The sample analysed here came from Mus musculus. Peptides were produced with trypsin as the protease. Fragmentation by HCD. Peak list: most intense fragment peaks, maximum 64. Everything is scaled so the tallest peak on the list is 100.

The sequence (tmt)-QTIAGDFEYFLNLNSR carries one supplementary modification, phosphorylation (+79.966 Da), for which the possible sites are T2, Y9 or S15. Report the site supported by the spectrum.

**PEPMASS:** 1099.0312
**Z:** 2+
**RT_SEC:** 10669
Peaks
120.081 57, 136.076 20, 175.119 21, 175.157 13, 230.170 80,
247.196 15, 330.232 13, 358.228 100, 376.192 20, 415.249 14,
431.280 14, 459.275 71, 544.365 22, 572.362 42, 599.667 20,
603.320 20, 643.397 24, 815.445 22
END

For y3 at 376.192 and y5 at 603.320, Y9 gives a match and placement on S15 gives none. b2 at 459.275, b3 at 572.362 and b4 at 643.397 can be matched with the modification on Y9, but not with it on T2. Site = Y9; peptide = (tmt)-QTIAGDFEY(ph)FLNLNSR.

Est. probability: 0.99
Assignments:
358.23	b1
230.17	tag ion
459.28	b2
120.08	immonium F
572.36	b3
643.40	b4
815.45	b6
544.37	a3
175.12	y1
603.32	y5
136.08	immonium Y
376.19	y3
431.28	a2
330.23	a1